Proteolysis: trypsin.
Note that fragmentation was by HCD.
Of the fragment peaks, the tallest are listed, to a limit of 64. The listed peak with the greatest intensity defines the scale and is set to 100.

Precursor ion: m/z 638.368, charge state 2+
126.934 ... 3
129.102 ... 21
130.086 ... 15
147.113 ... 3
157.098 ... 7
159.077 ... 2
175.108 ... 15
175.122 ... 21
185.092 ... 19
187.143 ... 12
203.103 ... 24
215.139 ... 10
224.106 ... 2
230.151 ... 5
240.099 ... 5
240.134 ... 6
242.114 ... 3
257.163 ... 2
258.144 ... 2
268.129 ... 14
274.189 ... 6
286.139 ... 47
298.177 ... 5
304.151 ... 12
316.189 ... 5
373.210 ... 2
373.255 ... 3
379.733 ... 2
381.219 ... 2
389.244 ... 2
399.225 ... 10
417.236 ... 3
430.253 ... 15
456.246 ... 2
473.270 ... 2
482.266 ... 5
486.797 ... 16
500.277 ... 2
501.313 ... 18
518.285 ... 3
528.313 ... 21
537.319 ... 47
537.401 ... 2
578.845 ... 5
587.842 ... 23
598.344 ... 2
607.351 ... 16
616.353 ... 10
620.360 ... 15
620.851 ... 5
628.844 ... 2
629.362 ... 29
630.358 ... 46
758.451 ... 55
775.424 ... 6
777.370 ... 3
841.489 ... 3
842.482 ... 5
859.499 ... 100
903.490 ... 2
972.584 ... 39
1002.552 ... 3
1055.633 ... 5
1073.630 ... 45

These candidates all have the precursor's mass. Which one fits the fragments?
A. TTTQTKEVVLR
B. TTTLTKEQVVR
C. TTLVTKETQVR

Option B. Matched fragment ions of the b and y series: 8 for A, 21 for B and 8 for C.

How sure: firm, 99%
Matched peaks:
a2+: 175.108
y1+: 175.122
b2-H2O+: 185.092
int. TL-CO: 187.143
b2+: 203.103
int. TL: 215.139
int. TK: 230.151
int. KE-H2O: 240.134
y2-NH3+: 257.163
int. KE: 258.144
y2+: 274.189
b3-H2O+: 286.139
int. TTL-H2O: 298.177
b3+: 304.151
int. TTL: 316.189
y3+: 373.255
y6++: 379.733
b4-H2O+: 399.225
b4+: 417.236
y7++: 430.253
int. EQVV: 456.246
y8++: 486.797
b5-H2O+: 500.277
y4+: 501.313
b5+: 518.285
y9-H2O++: 528.313
y9++: 537.319
y10-H2O++: 578.845
y10++: 587.842
parent-H2O++: 629.362
y5+: 630.358
y6+: 758.451
b7+: 775.424
y7-H2O+: 841.489
y7-NH3+: 842.482
y7+: 859.499
b8+: 903.490
y8+: 972.584
b9+: 1002.552
y9-H2O+: 1055.633
y9+: 1073.630